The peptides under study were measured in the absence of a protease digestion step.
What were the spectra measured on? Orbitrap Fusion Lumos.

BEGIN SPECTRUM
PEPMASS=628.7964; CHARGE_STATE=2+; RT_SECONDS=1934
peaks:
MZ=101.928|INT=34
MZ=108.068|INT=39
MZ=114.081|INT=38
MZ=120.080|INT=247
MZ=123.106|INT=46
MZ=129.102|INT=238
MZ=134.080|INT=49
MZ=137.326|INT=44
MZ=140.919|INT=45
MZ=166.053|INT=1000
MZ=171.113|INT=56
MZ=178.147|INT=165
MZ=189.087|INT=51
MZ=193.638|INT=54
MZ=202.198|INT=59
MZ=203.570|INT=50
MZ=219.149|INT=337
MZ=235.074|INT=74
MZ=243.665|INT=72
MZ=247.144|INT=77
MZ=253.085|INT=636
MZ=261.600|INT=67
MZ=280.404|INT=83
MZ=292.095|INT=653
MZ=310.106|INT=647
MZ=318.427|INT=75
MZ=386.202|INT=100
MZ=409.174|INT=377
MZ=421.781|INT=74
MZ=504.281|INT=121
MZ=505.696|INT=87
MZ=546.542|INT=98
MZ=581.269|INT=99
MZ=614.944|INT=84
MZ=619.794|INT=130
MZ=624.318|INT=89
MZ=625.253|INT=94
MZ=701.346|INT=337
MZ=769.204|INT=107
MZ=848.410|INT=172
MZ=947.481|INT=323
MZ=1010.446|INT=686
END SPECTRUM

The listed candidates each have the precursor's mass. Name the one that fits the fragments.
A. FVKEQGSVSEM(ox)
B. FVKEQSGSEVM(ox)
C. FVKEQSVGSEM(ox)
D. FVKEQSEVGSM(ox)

D: FVKEQSEVGSM(ox). Series b and y, matched ions: 5 for A, 5 for B, 5 for C and 10 for D.

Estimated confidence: 0.99
Peaks accounted for: 166.053 = y1, 253.085 = y2, 310.106 = y3, 409.174 = y4, 625.253 = y6, 1010.446 = y9, 247.144 = b2, 504.281 = b4, 848.410 = b7, 947.481 = b8, 189.087 = y2-CH4SO, 235.074 = y2-H2O, 292.095 = y3-H2O, 219.149 = a2, 619.794 = prec-H2O++, 386.202 = internal KEQ, 120.080 = immonium F